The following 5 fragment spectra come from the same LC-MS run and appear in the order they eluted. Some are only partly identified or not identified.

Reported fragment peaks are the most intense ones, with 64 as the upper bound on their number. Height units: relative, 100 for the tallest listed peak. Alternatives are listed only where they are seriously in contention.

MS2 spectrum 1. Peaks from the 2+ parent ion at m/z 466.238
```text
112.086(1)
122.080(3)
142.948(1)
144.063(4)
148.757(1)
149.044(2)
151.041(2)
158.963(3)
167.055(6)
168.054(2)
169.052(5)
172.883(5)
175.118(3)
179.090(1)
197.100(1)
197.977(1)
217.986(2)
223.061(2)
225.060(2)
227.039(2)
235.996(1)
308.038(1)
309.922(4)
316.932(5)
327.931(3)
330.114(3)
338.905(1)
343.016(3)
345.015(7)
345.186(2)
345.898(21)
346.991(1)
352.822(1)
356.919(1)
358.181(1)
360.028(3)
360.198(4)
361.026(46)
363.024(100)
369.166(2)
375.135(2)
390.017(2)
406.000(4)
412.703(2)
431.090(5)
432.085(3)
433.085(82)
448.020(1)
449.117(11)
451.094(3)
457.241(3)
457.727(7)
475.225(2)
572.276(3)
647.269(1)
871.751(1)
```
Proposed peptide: KRGDDANR (90%)
Chemical formula: C35H62N16O14; Share of listed intensity explained: 6%; Backbone bonds with an ion: 4 of 7; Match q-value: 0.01; Protein: Spermatid nuclear transition protein 1 (TNP1, P09430); Protein's organism: Homo sapiens; Precursor neutral mass: 930.461 Da
Identified fragments:
- 175.118: y1
- 360.198: y3
- 475.225: y4
- 647.269: y6
- 572.276: b5
- 457.727: parent-NH3 2+
- 112.086: imm(R-NH3)

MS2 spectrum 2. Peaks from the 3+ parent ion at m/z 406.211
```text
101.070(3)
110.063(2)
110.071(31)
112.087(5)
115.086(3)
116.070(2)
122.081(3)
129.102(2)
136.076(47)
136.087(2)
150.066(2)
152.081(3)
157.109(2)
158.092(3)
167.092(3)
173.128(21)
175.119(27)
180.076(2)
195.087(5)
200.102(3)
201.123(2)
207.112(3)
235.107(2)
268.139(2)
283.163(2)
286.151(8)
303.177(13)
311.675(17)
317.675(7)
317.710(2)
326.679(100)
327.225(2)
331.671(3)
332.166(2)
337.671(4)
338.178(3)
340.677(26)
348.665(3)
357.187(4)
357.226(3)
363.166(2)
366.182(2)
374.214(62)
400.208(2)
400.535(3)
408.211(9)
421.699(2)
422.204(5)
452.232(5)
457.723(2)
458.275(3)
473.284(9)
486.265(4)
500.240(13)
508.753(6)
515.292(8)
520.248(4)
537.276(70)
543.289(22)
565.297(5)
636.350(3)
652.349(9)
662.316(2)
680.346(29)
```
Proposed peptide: SLREGHYAQR (99%)
Chemical formula: C51H81N19O16; Share of listed intensity explained: 71%; Backbone bonds with an ion: 9 of 9; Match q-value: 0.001; Precursor neutral mass: 1215.611 Da
Identified fragments:
- 175.119: y1
- 303.177: y2
- 374.214: y3
- 537.276: y4
- 337.671: y5 2+
- 366.182: y6 2+
- 508.753: y8 2+
- 565.297: y9 2+
- 201.123: b2
- 357.226: b3
- 486.265: b4
- 543.289: b5
- 680.346: b6
- 340.677: b6 2+
- 422.204: b7 2+
- 457.723: b8 2+
- 157.109: y1-H2O
- 158.092: y1-NH3
- 286.151: y2-NH3
- 357.187: y3-NH3
- 520.248: y4-NH3
- 421.699: y7-H2O 2+
- 500.240: y8-NH3 2+
- 331.671: b6-H2O 2+
- 332.166: b6-NH3 2+
- 173.128: a2
- 515.292: a5
- 652.349: a6
- 400.208: parent-H2O 3+
- 400.535: parent-NH3 3+
- 167.092: internal GH-CO
- 195.087: internal GH
- 200.102: internal AQ
- 207.112: internal YA-CO
- 235.107: internal YA
- 363.166: internal YAQ
- 101.070: imm(Q)
- 110.071: imm(H)
- 112.087: imm(R-NH3)
- 136.076: imm(Y)

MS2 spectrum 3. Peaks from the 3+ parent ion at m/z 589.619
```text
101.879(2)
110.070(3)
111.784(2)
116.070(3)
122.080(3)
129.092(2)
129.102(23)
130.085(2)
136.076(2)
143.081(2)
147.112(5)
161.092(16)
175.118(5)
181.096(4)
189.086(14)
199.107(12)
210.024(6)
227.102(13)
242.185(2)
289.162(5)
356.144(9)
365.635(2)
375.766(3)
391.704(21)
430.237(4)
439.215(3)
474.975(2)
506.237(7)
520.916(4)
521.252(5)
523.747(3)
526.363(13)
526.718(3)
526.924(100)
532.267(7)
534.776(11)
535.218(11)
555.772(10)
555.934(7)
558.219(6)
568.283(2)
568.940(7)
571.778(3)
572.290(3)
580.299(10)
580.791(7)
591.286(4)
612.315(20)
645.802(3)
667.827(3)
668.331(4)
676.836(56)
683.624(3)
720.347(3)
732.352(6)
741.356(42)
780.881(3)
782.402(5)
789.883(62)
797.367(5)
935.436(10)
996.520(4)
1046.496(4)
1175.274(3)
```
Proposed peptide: TSPEELVNDHARENR (99%)
Chemical formula: C71H115N25O28; Share of listed intensity explained: 67%; Backbone bonds with an ion: 10 of 14; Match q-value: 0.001; Protein: Sperm protein associated with the nucleus on the X chromosome C (SPANXC, Q9NY87); Protein's organism: Homo sapiens; Precursor neutral mass: 1765.835 Da
Identified fragments:
- 175.118: y1
- 289.162: y2
- 782.402: y6
- 391.704: y6 2+
- 506.237: y8 2+
- 555.772: y9 2+
- 612.315: y10 2+
- 676.836: y11 2+
- 741.356: y12 2+
- 789.883: y13 2+
- 526.924: y13 3+
- 555.934: y14 3+
- 189.086: b2
- 667.827: y11-H2O 2+
- 732.352: y12-H2O 2+
- 780.881: y13-H2O 2+
- 161.092: a2
- 199.107: internal PE-CO
- 227.102: internal PE
- 356.144: internal PEE
- 110.070: imm(H)
- 668.331: y11-H2O 2+ isotope

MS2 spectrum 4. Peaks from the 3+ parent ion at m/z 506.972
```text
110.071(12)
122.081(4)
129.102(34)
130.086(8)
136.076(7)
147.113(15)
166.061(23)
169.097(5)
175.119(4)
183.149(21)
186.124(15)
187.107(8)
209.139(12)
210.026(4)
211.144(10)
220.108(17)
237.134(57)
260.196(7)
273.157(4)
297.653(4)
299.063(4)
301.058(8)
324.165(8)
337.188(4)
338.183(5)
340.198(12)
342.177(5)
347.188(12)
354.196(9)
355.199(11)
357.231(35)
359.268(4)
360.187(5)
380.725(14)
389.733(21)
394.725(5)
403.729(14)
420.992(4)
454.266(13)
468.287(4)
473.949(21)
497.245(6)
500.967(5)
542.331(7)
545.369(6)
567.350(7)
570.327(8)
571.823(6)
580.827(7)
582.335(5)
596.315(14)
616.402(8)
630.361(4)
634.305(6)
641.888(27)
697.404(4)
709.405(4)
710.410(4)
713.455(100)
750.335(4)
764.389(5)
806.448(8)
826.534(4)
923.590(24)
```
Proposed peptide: VHSSGKPIPASVVLK (99%)
Chemical formula: C69H119N19O19; Share of listed intensity explained: 74%; Backbone bonds with an ion: 11 of 14; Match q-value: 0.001; Protein: A-kinase anchor protein 4 (AKAP4, Q5JQC9); Protein's organism: Homo sapiens; Precursor neutral mass: 1517.894 Da
Identified fragments:
- 147.113: y1
- 260.196: y2
- 359.268: y3
- 545.369: y5
- 616.402: y6
- 713.455: y7
- 357.231: y7 2+
- 826.534: y8
- 923.590: y9
- 641.888: y13 2+
- 710.410: y14 2+
- 473.949: y14 3+
- 237.134: b2
- 324.165: b3
- 596.315: b6
- 347.188: b7 2+
- 806.448: b8
- 403.729: b8 2+
- 580.827: b12 2+
- 630.361: b13 2+
- 129.102: y1-H2O
- 130.086: y1-NH3
- 338.183: b7-H2O 2+
- 394.725: b8-H2O 2+
- 571.823: b12-H2O 2+
- 209.139: a2
- 500.967: parent-H2O 3+
- 169.097: internal PA
- 183.149: internal PI-CO
- 186.124: internal GK
- 187.107: internal SV
- 211.144: internal PI
- 273.157: internal SGK
- 355.199: internal PASV
- 360.187: internal SSGK
- 454.266: internal PASVV
- 567.350: internal PASVVL
- 110.071: imm(H)

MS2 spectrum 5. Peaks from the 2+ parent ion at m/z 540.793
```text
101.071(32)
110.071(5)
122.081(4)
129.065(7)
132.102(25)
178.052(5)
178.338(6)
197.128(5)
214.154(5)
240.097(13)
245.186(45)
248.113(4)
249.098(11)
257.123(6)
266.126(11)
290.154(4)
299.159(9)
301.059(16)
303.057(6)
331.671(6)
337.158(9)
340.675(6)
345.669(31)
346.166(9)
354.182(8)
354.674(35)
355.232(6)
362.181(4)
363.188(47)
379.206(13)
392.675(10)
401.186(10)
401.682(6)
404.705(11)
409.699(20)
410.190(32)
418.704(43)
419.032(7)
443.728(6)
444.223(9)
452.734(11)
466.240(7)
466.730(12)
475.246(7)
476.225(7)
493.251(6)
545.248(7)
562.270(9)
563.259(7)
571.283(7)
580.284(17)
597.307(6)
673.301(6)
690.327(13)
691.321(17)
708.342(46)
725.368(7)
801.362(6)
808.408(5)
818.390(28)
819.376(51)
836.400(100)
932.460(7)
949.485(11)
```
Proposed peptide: not identified
Precursor neutral mass: 1079.571 Da

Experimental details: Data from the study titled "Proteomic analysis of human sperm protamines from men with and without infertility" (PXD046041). The sample under study is from Homo sapiens. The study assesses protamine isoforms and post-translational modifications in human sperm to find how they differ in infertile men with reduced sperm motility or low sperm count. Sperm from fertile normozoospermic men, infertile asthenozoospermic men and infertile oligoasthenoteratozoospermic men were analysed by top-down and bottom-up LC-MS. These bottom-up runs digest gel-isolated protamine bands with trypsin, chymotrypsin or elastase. The sample: material: sperm; extract: acid-extracted protamines, gel bands of protamine 1 and 2. Protease used: trypsin. Instrument used: Orbitrap Fusion Lumos.